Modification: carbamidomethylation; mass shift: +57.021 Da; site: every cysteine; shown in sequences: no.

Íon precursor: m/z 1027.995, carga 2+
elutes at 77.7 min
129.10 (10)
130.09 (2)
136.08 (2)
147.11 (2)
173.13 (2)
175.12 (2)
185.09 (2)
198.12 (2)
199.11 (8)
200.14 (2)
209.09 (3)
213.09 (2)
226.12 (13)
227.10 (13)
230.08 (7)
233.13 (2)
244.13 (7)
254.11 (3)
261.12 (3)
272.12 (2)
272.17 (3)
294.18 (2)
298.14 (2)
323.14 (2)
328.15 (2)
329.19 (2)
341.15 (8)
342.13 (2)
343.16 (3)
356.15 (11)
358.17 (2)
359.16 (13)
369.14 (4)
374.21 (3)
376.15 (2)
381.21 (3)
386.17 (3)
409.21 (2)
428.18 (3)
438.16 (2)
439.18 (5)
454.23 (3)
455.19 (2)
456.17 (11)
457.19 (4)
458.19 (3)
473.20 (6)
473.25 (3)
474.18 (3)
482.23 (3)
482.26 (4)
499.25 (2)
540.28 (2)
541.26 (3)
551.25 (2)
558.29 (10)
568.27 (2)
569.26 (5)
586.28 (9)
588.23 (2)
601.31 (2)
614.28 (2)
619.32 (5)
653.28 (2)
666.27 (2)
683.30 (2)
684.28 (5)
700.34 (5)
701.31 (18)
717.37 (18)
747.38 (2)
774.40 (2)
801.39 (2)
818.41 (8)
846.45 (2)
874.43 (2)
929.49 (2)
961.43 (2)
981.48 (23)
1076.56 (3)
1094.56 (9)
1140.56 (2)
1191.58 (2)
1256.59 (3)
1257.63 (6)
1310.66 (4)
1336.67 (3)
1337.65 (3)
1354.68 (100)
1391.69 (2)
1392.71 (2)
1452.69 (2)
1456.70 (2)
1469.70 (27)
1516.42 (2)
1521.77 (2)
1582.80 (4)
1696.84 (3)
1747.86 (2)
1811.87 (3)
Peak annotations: 175.12: y1 +R | 272.17: y2 +P | 329.19: y3 +G | 473.25: y5 +GS | 717.37: y7 +PF | 818.41: y8 +T | 981.48: y9 +Y | 1094.56: y10 +I | 1257.63: y11 +Y | 1354.68: y12 +P | 1469.70: y13 +D | 1582.80: y14 +I | 1696.84: y15 +N | 1811.87: y16 +D | 244.13: b2 +N(+0.98)K | 359.16: b3 +D | 473.20: b4 +N | 586.28: b5 +I | 701.31: b6 +D | 961.43: b8 +PY | 700.34: y7-NH3 | 801.39: y8-NH3 | 1076.56: y10-H2O | 1336.67: y12-H2O | 1337.65: y12-NH3 | 1452.69: y13-NH3 | 226.12: b2-H2O | 227.10: b2-NH3 | 341.15: b3-H2O | 342.13: b3-NH3 | 455.19: b4-H2O | 456.17: b4-NH3 | 568.27: b5-H2O | 569.26: b5-NH3 | 683.30: b6-H2O | 684.28: b6-NH3 | 558.29: a5 | 185.09: internal-DP-CO | 199.11: internal-TP | 213.09: internal-DP | 230.08: internal-DN | 233.13: internal-PY-CO | 261.12: internal-PY | 343.16: internal-DNI | 358.17: internal-KDN | 374.21: internal-PYI | 376.15: internal-DPY | 458.19: internal-DNID | 541.26: internal-YIYT | 136.08: imm. Y
Leading candidate: N(+0.98)KDNIDPYIYTPFGSGPR
Chance of being right: 99%
Share of listed intensity explained: 74% | Backbone bonds with an ion: 14 of 17 | Measured neutral mass: 2053.975 Da | Residues whose order the peaks leave open: N1-K2, P12-F13, G14-S15

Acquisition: The sample was sourced from Homo sapiens. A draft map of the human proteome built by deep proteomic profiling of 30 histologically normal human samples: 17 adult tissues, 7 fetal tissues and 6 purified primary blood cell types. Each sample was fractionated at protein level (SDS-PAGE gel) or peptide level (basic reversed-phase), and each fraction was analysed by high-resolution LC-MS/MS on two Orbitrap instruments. Recorded for this sample: clinical group: histologically normal; time: fetal; material: liver; extract: basic reversed-phase peptide fractionation; method: basic reversed-phase fractionation, LTQ Orbitrap Elite; fraction: 22. Digestion enzyme: trypsin. The method of fragmentation was HCD.